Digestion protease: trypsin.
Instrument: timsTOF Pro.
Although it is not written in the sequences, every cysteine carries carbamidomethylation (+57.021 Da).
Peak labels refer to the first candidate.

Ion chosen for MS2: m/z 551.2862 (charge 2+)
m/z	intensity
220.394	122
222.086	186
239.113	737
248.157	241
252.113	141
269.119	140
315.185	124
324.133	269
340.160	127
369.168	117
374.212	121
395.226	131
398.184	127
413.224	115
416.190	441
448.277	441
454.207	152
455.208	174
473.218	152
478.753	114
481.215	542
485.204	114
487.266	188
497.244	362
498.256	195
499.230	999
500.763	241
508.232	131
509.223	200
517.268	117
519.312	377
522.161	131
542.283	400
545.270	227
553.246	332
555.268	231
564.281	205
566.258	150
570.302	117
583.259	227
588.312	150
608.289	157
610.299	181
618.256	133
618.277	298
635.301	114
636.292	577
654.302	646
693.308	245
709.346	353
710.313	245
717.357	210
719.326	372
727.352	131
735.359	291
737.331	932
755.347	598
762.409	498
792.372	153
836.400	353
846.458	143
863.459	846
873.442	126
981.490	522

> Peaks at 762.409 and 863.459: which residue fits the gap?
Measured gap 101.050 versus residue mass 101.048: a match to threonine (T).

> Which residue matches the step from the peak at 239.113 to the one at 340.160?
That is a gap of 101.047, so it matches threonine (T) (residue mass 101.048).

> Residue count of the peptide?
10 residues in total.

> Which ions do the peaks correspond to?
239.113,b(2)
248.157,y(2)
340.160,b(3)
369.168,b(7)-18(2+)
416.190,int(TGWA)
448.277,y(4)
500.763,y(9)(2+)
519.312,y(5)
542.283,parent-18(2+)
555.268,a(5)
583.259,b(5)
636.292,b(6)-18
654.302,b(6)
727.352,a(7)
737.331,b(7)-18
755.347,b(7)
762.409,y(7)
836.400,b(8)-18
863.459,y(8)

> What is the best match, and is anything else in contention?
THTGWATVTK
Probability: 99%

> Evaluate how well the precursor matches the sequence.
The m/z calculates to 551.2880, so the error is -3.3 ppm.

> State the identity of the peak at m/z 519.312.
The peak at m/z 519.312 comes from y(5), that is, the last 5 residues (ATVTK), charge 1+.

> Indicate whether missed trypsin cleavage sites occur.
None were missed.